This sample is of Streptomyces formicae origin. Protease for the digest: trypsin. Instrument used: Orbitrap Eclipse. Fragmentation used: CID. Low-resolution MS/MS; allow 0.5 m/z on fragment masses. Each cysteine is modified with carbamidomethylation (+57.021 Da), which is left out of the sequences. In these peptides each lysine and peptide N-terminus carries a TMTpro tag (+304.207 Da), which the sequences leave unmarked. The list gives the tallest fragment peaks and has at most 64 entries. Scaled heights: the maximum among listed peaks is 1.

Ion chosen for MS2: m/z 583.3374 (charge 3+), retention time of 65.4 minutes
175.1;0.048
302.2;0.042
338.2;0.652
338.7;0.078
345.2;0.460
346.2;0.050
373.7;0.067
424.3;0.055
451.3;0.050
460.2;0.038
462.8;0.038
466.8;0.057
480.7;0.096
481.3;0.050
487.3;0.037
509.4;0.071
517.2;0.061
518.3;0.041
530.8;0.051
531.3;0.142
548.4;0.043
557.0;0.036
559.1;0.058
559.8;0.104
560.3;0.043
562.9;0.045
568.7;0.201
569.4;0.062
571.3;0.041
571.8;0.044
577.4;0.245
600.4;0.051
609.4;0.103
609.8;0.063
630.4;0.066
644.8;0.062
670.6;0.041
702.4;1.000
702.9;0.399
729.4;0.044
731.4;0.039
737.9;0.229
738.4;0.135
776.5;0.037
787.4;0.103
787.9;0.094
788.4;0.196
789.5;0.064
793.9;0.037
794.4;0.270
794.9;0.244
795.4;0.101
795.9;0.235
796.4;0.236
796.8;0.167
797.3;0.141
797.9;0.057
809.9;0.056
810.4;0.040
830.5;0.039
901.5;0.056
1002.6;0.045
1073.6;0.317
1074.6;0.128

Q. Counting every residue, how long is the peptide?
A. It has 14 residues.

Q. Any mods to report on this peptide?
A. No reportable modification.

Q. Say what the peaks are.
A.
mz,ion
175.1,y1
345.2,y3
460.2,y4
531.3,y5
630.4,y6
731.4,y7
788.4,y8
901.5,y9
451.3,y9²⁺
1002.6,y10
1073.6,y11
338.2,b3²⁺
480.7,b6²⁺
509.4,b7²⁺
559.8,b8²⁺
609.4,b9²⁺
702.4,b11²⁺
737.9,b12²⁺
787.4,b13²⁺
830.5,b5-NH3
577.4,prec-H2O³⁺
789.5,y8+i
1074.6,y11+i

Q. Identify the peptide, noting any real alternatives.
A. RVDATLGTVADAVR
Chance of being right: 0.99

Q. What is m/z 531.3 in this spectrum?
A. The m/z 531.3 peak is y5, meaning the last 5 residues (ADAVR), charge 1+.

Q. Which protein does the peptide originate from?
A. Siroheme synthase (KY5_1339c, A0A291Q4C4), residues 375 to 388.